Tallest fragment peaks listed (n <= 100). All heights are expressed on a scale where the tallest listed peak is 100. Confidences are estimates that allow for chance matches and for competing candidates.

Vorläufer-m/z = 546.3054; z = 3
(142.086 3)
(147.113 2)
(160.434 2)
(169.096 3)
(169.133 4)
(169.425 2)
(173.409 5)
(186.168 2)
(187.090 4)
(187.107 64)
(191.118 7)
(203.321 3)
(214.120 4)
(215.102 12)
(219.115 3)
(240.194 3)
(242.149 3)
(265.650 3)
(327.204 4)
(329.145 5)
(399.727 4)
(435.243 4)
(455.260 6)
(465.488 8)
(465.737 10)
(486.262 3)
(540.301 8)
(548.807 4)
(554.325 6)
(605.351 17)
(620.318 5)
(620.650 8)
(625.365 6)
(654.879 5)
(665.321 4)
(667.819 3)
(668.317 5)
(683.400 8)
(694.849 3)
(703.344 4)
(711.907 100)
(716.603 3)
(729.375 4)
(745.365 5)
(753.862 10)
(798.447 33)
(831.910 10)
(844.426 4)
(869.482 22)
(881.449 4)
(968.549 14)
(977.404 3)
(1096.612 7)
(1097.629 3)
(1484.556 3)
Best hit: DVGGVIQVAPSKGPGQK
Est. probability: 99%
Other candidates: none found
Mods: none
Theoretical neutral mass: 1635.8944 Da
Mass error: -0.0 ppm
Cleavages seen: 10 of 16
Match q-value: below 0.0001
Annotation:
ion	m/z
y15^2+	711.907
a2	187.107
y8	798.447
y9	869.482
y12^2+	605.351
y10	968.549
b2	215.102
prec-18^3+	540.301
y14^2+	683.400
y11	1096.612
b4	329.145
y13^2+	654.879
y8^2+	399.727
VGG internal	214.120
y11^2+	548.807
y9^2+	435.243
GGVI internal	327.204
IQ internal	242.149
y5	486.262
AP internal	169.096
y1	147.113

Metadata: Material from Ferrimicrobium acidiphilum DSM 19497 was analysed. Conditions of this sample: strain: DSM 19497; material: cells. Cleavage enzyme: trypsin. Instrument: Orbitrap Fusion, HCD.